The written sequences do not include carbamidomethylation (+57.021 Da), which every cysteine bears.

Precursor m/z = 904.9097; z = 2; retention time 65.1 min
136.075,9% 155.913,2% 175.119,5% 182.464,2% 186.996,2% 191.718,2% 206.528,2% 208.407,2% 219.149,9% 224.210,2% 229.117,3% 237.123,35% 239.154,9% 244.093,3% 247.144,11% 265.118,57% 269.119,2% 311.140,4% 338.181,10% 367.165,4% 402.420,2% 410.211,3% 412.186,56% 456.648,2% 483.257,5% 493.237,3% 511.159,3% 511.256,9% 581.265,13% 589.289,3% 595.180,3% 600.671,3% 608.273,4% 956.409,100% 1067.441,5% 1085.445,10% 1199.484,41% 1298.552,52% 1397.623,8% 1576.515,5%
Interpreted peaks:
m/z 136.08: Y immonium
m/z 175.12: y1+
m/z 219.15: internal FV-CO
m/z 237.12: a2+
m/z 244.09: internal NE
m/z 247.14: internal FV
m/z 265.12: b2+
m/z 311.14: internal YF
m/z 338.18: y2+
m/z 412.19: b3+
m/z 483.26: a4+
m/z 493.24: b4-H2O+
m/z 511.26: b4+
m/z 581.27: y4+
m/z 956.41: y7+
m/z 1067.44: y8-H2O+
m/z 1085.45: y8+
m/z 1199.48: y9+
m/z 1298.55: y10+
m/z 1397.62: y11+
Match: TYFVVNEPYDNEYR
Match probability: 0.99
Close rivals: none close
Calculated mass: 1807.8053 Da
Matched intensity: 88%
Cleavages seen: 9 of 13
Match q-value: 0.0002
Source protein: Terribly reduced optic lobes, isoform BD (trol, A0ACD4DAU3)
Residues: 228-241
Organism: Drosophila melanogaster
Precursor neutral mass: 1807.805 Da

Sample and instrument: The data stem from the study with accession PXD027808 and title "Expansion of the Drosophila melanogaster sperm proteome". Sample: Drosophila melanogaster. Sperm in LDS buffer with reducing agent, 1D SDS-PAGE, in-gel trypsin digestion; nano C18 EASY-spray column, 120 min acetonitrile gradient; Q Exactive, data-dependent Top 20 MS/MS. Sample conditions: strain: w1118; material: sperm from seminal vesicles; time: 7 days old; medium: cornmeal medium. Protein digestion was performed with trypsin. MS/MS acquired on Q Exactive.